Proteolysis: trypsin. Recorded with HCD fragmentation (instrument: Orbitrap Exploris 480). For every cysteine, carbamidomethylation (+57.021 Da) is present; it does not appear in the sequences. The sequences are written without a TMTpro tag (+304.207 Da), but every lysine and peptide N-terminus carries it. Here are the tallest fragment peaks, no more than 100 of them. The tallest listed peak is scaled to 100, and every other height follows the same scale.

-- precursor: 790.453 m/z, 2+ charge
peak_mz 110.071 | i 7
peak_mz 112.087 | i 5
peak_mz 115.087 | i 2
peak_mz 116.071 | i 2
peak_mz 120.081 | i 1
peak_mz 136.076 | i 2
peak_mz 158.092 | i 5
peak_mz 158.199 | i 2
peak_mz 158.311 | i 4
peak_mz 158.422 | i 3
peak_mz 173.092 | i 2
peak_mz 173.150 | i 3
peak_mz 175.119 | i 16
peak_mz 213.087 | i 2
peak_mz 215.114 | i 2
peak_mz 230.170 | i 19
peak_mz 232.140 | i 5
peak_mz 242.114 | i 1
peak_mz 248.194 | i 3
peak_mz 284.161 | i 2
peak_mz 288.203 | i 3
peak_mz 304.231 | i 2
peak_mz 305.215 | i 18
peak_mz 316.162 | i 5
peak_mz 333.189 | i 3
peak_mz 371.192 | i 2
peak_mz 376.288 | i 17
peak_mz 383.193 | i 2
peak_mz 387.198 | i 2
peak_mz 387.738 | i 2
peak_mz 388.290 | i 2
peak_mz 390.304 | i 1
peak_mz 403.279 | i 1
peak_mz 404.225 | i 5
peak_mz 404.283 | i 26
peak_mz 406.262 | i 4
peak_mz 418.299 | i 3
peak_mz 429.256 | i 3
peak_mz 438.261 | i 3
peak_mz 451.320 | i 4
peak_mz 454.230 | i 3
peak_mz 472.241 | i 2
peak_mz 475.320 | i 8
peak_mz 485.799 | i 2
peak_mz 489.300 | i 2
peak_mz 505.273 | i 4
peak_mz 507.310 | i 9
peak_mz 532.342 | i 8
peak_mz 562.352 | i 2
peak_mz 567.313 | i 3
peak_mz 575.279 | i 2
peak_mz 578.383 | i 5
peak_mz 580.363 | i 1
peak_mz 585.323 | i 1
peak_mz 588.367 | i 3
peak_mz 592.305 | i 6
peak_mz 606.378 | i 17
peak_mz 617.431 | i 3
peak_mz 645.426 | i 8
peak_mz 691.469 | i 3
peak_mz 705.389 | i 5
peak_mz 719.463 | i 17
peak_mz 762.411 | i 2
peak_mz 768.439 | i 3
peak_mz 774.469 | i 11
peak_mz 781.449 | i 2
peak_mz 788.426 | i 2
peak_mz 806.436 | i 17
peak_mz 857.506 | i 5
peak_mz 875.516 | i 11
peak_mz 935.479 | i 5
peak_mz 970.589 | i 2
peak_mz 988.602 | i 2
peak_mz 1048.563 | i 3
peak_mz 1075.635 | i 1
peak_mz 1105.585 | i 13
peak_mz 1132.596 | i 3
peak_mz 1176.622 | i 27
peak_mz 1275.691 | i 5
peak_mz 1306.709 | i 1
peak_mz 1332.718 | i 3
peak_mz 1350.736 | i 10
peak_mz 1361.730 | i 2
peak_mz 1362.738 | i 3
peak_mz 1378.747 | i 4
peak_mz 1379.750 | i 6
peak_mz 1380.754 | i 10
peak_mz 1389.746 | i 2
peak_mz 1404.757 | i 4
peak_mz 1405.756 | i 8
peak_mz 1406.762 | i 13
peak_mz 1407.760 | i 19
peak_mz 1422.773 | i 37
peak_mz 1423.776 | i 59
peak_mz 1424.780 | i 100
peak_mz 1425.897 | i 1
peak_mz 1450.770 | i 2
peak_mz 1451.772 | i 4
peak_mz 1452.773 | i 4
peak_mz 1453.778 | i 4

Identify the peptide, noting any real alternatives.
VAGLETISTATGR - 0.99

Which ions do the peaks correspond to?
  112.09 imm(R-NH3)
  158.09 y1-NH3
  175.12 y1
  215.11 y2-NH3
  232.14 y2
  305.22 tag ion
  316.16 y3-NH3
  333.19 y3
  371.19 int AGLE
  376.29 a1
  387.20 y4-NH3
  404.23 y4
  404.28 b1
  475.32 b2
  505.27 y5
  532.34 b3
  575.28 y6-NH3
  592.31 y6
  617.43 a4
  645.43 b4
  705.39 y7
  774.47 b5
  781.45 precursor-H2O++
  788.43 y8-H2O
  806.44 y8
  857.51 b6-H2O
  875.52 b6
  935.48 y9
  970.59 b7-H2O
  988.60 b7
  1048.56 y10
  1075.64 b8
  1105.59 y11
  1176.62 y12

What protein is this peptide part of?
Delta(14)-sterol reductase TM7SF2 (TM7SF2, O76062), residues 323 to 335.

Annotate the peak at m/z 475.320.
The signal at m/z 475.320 corresponds to b2, namely the first 2 residues (VA), charge 1+.

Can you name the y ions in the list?
y1, y2, y3, y4, y5, y6, y7, y8, y9, y10, y11 and y12.

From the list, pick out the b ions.
b1, b2, b3, b4, b5, b6, b7 and b8.